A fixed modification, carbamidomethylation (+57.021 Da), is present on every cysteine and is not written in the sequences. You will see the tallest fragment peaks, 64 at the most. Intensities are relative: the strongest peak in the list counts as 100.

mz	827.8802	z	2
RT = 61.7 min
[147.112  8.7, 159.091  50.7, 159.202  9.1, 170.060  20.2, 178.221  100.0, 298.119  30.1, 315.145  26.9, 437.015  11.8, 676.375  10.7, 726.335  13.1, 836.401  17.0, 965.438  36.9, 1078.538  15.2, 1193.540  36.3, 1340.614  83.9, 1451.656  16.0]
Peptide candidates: {"WQFDIECDK[GG]TAK": "firm"}
Modifications: a diglycine remnant of ubiquitin on K9; Elemental formula: C72H107N19O24S; Calculated monoisotopic mass: 1653.7457 Da; Precursor error: +0.1 ppm; Matched intensity: 71%; Backbone bonds with an ion: 7 of 11; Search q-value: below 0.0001; Protein match: Mitotic spindle assembly checkpoint protein MAD2A (MAD2L1, Q13257); Protein positions: 100-111
Fragment matches: {"147.112": "y1", "159.091": "imm W", "298.119": "b2-NH3", "315.145": "b2", "676.375": "y5", "726.335": "y11-NH3 2+", "836.401": "y6", "965.438": "y7", "1078.538": "y8", "1193.540": "y9", "1340.614": "y10", "1451.656": "y11-NH3"}

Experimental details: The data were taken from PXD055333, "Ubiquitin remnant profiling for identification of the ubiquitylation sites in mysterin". The sample was sourced from Homo sapiens. Experimental condition: strain: HEK293T; material: cells; genotype: mysterin RING finger mutant (H4014N) overexpression; extract: K-ε-GG ubiquitin remnant peptide enrichment. Peptides were generated by digestion with trypsin. Mass spectrometer Orbitrap Fusion Lumos, fragmentation HCD.